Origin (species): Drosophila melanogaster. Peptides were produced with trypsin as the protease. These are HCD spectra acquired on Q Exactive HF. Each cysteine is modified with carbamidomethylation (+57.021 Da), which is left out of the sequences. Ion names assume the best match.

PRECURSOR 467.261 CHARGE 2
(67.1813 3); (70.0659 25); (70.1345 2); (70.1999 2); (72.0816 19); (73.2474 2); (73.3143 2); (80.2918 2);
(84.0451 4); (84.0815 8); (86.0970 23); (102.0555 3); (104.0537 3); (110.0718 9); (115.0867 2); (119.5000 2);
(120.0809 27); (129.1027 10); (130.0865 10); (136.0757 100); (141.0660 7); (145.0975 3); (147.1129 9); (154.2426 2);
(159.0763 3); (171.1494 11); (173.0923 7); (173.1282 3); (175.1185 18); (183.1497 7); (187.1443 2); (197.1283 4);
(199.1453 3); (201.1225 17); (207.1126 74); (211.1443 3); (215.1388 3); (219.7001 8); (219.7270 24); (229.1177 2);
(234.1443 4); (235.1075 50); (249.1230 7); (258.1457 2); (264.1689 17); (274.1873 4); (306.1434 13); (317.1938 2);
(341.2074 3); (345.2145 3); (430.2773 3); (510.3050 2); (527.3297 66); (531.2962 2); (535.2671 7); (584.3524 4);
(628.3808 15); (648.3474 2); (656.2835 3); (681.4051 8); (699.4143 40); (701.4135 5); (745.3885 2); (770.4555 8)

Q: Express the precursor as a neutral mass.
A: Take the m/z, subtract 1.00728, multiply what remains by 2, and you get 932.507 Da.

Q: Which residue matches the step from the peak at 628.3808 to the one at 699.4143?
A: The step is 71.0335; alanine (A) has residue mass 71.0371 and matches it.

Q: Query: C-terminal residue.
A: R (arginine).

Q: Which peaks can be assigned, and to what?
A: y1+ +R at 175.1185, y3+ +AA at 317.1938, y4+ +L at 430.2773, y5+ +P at 527.3297, y5++ at 264.1689, y6+ +T at 628.3808, y7+ +A at 699.4143, y8+ +A at 770.4555, b2+ +YA at 235.1075, b3+ +A at 306.1434, y5-NH3+ at 510.3050, y7-H2O+ at 681.4051, y7-H2O++ at 341.2074, a2+ at 207.1126, AT-CO internal at 145.0975, AT internal at 173.0923, PL-CO internal at 183.1497, PL internal at 211.1443, imm P at 70.0659, imm L/I at 86.0970, imm Y at 136.0757

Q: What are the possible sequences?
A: YAATPLAAR
Estimated confidence: confident, 99%